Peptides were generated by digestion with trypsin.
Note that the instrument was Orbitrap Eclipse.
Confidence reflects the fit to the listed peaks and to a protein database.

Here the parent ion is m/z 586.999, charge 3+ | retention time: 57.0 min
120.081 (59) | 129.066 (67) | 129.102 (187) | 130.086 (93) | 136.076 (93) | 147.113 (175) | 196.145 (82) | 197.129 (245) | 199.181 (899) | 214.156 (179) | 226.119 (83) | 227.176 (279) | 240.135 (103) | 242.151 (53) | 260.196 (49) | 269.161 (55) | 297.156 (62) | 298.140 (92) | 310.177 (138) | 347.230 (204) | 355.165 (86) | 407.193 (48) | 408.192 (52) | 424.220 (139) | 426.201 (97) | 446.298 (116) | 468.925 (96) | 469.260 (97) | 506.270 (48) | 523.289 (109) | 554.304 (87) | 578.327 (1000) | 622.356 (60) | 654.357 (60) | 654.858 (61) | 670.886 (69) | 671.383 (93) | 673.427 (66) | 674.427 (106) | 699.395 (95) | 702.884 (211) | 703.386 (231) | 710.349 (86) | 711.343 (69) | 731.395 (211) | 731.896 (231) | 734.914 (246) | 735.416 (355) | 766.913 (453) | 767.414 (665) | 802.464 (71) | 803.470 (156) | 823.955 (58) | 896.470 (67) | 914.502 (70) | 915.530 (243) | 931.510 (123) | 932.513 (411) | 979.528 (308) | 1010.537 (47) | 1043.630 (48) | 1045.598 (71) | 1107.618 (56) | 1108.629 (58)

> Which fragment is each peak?
147.11 y1 | 310.18 y2 | 424.22 y3 | 523.29 y4 | 622.36 y5 | 979.53 y8 | 1107.62 y9 | 654.36 y11++ | 702.88 y12++ | 731.40 y13++ | 766.91 y14++ | 227.18 b2 | 129.10 y1-H2O | 130.09 y1-NH3 | 407.19 y3-NH3 | 915.53 y8-CH4SO | 1043.63 y9-CH4SO | 670.89 y12-CH4SO++ | 699.40 y13-CH4SO++ | 734.91 y14-CH4SO++ | 199.18 a2 | 226.12 internal-AGP | 242.15 internal-IAG | 297.16 internal-AGPA | 298.14 internal-PAE | 355.17 internal-GPAE | 136.08 Y immonium | 654.86 y11++ 13C | 671.38 y12-CH4SO++ 13C | 703.39 y12++ 13C | 731.90 y13++ 13C | 735.42 y14-CH4SO++ 13C | 767.41 y14++ 13C | 1108.63 y9 13C

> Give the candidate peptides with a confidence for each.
{"IIAGPAEKPM(ox)IVVNYK": "99%"}

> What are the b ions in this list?
b2.

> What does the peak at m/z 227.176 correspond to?
The ion b2 gives the peak at m/z 227.176; it corresponds to the first 2 residues (II), charge 1+.

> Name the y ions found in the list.
y1, y2, y3, y4, y5, y8, y9, y11, y12, y13 and y14.